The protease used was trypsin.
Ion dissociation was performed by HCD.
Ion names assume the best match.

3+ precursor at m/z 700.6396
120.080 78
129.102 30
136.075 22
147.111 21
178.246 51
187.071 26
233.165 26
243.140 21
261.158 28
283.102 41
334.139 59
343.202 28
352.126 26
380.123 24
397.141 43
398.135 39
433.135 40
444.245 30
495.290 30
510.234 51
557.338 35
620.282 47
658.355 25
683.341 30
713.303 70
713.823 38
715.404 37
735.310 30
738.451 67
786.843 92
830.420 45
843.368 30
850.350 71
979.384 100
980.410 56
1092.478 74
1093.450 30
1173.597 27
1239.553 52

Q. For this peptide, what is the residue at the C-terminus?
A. Lysine, written K.

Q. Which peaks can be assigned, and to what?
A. y1 +K (147.111), y5 (620.282), y6 +D (735.310), y7 +D (850.350), y8 +E (979.384), y9 +L (1092.478), y10 +F (1239.553), y12(2+) +GE (713.303), y13(2+) +F (786.843), y14(2+) +L (843.368), b2 +EG (187.071), y1-H2O (129.102), b3-H2O (283.102), b4-H2O (397.141), b4-NH3 (398.135), b5-H2O (510.234), int. LF-CO (233.165), int. LF (261.158), int. FGE (334.139), imm. F (120.080)

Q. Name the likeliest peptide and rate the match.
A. EGNNLFGEFLEDDDDDKK (99%)

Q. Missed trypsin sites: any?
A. 1, on the C-terminal side of K17.

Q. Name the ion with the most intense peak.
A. m/z 979.384 = y8; the last 8 residues (EDDDDDKK), charge 1+.

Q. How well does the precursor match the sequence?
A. With a calculated m/z of 700.6395, the error comes to +0.1 ppm.

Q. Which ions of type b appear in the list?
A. b2.